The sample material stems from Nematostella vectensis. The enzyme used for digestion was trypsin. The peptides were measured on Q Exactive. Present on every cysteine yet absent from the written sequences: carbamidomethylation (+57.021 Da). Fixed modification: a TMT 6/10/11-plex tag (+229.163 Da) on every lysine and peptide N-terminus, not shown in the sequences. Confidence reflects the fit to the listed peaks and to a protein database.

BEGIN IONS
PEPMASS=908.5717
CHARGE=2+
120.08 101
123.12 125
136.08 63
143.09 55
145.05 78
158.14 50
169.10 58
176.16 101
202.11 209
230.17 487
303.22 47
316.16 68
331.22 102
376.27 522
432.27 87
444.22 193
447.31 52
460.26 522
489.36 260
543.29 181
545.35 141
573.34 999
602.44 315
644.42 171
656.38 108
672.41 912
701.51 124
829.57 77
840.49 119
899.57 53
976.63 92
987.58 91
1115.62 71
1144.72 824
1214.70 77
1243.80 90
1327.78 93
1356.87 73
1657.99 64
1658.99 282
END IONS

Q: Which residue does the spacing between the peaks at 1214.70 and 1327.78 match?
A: The spacing comes out at 113.08. That corresponds to leucine or isoleucine (L/I), residue mass 113.08.

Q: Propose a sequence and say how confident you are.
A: TELVPAFQVLLK (99%)

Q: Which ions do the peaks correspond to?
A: {"376.27": "y1", "489.36": "y2", "602.44": "y3", "701.51": "y4", "829.57": "y5", "976.63": "y6", "1144.72": "y8", "1243.80": "y9", "1356.87": "y10", "331.22": "b1", "460.26": "b2", "573.34": "b3", "672.41": "b4", "840.49": "b6", "1115.62": "b8", "1214.70": "b9", "1327.78": "b10", "303.22": "a1", "432.27": "a2", "545.35": "a3", "644.42": "a4", "899.57": "precursor-H2O++", "169.10": "internal-PA", "316.16": "internal-PAF", "444.22": "internal-PAFQ", "543.29": "internal-PAFQV", "656.38": "internal-PAFQVL", "120.08": "Imm-F", "230.17": "tag ion"}

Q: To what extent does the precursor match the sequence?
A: The theoretical value, m/z 908.5711, yields a relative error of +0.7 ppm.

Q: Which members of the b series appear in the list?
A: b1, b2, b3, b4, b6, b8, b9 and b10.

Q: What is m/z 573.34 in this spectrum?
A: The peak at m/z 573.34 comes from b3, that is, the first 3 residues (TEL), charge 1+.

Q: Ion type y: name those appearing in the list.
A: y1, y2, y3, y4, y5, y6, y8, y9 and y10.